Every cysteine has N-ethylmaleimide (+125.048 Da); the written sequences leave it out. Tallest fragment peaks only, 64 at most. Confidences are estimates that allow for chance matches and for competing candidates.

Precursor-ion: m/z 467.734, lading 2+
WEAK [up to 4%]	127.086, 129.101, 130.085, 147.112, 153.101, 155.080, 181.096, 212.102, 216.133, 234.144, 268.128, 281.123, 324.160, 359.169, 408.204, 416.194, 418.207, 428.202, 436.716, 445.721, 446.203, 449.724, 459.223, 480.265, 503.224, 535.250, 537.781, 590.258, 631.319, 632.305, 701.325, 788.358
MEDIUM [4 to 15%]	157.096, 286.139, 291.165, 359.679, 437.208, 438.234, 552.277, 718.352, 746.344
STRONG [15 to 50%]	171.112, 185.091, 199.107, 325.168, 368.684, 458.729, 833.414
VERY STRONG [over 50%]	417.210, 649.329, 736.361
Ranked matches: {"TPSPNFGSK": "99%"}
PTMs: none | Cleavages seen: 8 of 8 | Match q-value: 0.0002
Labelled peaks: 147.112: y1 | 234.144: y2 | 291.165: y3 | 438.234: y4 | 552.277: y5 | 649.329: y6 | 325.168: y6(2+) | 736.361: y7 | 368.684: y7(2+) | 833.414: y8 | 417.210: y8(2+) | 199.107: b2 | 286.139: b3 | 701.325: b7 | 788.358: b8 | 129.101: y1-H2O | 130.085: y1-NH3 | 216.133: y2-H2O | 535.250: y5-NH3 | 631.319: y6-H2O | 632.305: y6-NH3 | 718.352: y7-H2O | 359.679: y7-H2O(2+) | 408.204: y8-H2O(2+) | 181.096: b2-H2O | 268.128: b3-H2O | 171.112: a2 | 458.729: p-H2O(2+) | 459.223: p-NH3(2+) | 157.096: internal-PS-CO | 185.091: internal-PS | 212.102: internal-PN | 359.169: internal-PNF | 416.194: internal-PNFG | 446.203: internal-SPNF | 503.224: internal-PNFGS

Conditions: Species in the dataset: Yarrowia lipolytica and Rhodotorula toruloides. Sample conditions: strain: IFO0880; material: cells; method: label-free data-dependent acquisition, Orbitrap Fusion Lumos. Proteolysis: trypsin. Acquired with HCD fragmentation.